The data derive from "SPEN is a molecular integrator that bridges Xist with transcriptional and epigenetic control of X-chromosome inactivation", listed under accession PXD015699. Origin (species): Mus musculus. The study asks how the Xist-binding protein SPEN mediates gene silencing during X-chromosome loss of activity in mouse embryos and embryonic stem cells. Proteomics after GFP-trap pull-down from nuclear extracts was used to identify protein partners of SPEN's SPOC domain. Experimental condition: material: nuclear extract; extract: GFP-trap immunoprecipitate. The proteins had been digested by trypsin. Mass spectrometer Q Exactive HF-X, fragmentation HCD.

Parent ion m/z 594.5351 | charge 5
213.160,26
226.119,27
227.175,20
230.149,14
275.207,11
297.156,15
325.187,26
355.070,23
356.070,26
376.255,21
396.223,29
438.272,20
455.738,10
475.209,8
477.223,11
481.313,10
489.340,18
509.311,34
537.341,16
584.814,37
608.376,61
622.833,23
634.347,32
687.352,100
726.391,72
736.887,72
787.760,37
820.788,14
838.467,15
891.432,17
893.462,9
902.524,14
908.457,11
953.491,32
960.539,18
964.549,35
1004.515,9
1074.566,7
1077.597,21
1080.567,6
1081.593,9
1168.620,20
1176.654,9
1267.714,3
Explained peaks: 275.207 -> y(2), 376.255 -> y(3), 489.340 -> y(4), 838.467 -> y(7), 953.491 -> y(8), 1081.593 -> y(9), 1168.620 -> y(10), 584.814 -> y(10)(2+), 634.347 -> y(11)(2+), 726.391 -> y(19)(3+), 787.760 -> y(21)(3+), 820.788 -> y(22)(3+), 297.156 -> b(3), 396.223 -> b(4), 509.311 -> b(5), 608.376 -> b(6), 1080.567 -> y(19)-NH3(2+), 481.313 -> a(5), 213.160 -> internal VL, 226.119 -> internal PQ, 230.149 -> internal TK, 325.187 -> internal PQV, 438.272 -> internal PQVL, 537.341 -> internal PQVLV
Proposed sequence: APQVLVLAPTRELANQVSKDFSDITKK
Estimated confidence: 99%
PTMs: none; Explained intensity: 57%; Cleavages seen: 13 of 26; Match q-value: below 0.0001; Protein match: Nucleolar RNA helicase 2 (Ddx21, Q9JIK5); Order not shown by the fragments: A1-Q3, L7-A8, P9-Q16, F21-D23